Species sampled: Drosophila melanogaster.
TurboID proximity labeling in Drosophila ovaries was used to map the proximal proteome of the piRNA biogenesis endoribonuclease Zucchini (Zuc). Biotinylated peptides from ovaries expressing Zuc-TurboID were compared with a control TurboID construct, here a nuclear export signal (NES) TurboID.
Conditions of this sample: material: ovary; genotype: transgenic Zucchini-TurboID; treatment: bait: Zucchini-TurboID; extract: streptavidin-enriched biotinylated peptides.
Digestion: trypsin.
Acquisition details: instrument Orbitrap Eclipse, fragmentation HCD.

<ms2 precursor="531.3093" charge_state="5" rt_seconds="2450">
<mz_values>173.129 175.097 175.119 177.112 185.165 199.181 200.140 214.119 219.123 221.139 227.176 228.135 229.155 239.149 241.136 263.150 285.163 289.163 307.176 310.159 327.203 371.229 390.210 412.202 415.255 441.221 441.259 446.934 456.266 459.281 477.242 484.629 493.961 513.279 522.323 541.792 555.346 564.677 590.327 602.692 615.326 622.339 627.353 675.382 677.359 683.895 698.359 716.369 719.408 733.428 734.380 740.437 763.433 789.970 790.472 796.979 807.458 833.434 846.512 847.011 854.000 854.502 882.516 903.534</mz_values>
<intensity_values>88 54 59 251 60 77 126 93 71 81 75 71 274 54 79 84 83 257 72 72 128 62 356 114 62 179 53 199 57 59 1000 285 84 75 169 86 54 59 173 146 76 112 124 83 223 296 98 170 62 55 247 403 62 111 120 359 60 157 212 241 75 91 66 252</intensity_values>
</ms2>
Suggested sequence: GARVEKLQKNEILLVNIGSLSTGGR, 99%
Molecular formula: C114H202N36O36
Monoisotopic mass: 2651.5082 Da
Error: +0.7 ppm
Intensity explained: 60%
Backbone bonds with an ion: 15 of 24
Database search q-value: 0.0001
From protein: Eukaryotic translation initiation factor 2 subunit 3 (eIF2gamma, Q24208)
Location: 391-415
Protein's organism: Drosophila melanogaster
Observed mass: 2651.510 Da
Peak annotations:
175.119: y1+
199.181: internal-IL-CO
200.140: internal-NI-CO
214.119: internal-VN
227.176: internal-IL
228.135: internal-NI
289.163: y3+
327.203: internal-LVN
371.229: internal-EKL
390.210: y4+
456.266: b12+++
477.242: y5+
493.961: b13+++
513.279: b5+
564.677: b15+++
590.327: y6+
602.692: b16+++
627.353: b11++
675.382: b12-NH3++
677.359: y7+
683.895: b12++
716.369: y8-H2O+
734.380: y8+
740.437: b13++
796.979: b14++
846.512: b15++
847.011: b15++ M+1
882.516: b8+
903.534: b16++